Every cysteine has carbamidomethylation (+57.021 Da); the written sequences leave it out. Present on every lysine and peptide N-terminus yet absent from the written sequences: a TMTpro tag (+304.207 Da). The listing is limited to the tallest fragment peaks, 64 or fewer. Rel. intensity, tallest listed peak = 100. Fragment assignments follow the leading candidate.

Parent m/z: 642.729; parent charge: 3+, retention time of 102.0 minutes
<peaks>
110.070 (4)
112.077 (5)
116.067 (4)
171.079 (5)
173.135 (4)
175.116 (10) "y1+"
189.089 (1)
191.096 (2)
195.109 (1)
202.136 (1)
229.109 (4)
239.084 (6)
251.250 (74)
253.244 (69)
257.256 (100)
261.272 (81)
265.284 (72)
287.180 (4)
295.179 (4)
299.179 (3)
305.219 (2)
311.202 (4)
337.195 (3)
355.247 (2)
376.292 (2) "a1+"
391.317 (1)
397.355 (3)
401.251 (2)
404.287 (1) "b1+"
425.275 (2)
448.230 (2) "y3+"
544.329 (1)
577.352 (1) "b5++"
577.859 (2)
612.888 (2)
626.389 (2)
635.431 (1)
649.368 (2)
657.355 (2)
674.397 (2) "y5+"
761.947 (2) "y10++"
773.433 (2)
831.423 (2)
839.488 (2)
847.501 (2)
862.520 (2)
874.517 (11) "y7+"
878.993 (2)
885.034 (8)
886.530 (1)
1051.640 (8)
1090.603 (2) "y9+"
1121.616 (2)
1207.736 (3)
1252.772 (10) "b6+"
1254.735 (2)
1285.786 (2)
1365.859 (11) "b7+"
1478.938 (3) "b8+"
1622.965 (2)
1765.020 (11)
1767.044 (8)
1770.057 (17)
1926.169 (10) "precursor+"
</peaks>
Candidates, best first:
- VKTDTVIILCR (confidence 90%)
Mods: only the fixed ones | Formula: C73[13C]14H154N18[15N]4O23S | Cleavages seen: 8 of 10 | Protein's organism: Cricetulus griseus | Precursor neutral mass: 1925.165 Da | Order not shown by the fragments: T3-D4, L9-C10

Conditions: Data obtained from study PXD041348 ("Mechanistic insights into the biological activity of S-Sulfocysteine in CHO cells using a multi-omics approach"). The sample comes from Cricetulus griseus. Sample details: run type: fraction series; strain: CHO-K1 GS; material: cells; extract: tryptic peptides, high pH reversed-phase fraction; fraction: fraction 4. The digestion used trypsin. Measured on timsTOF Pro.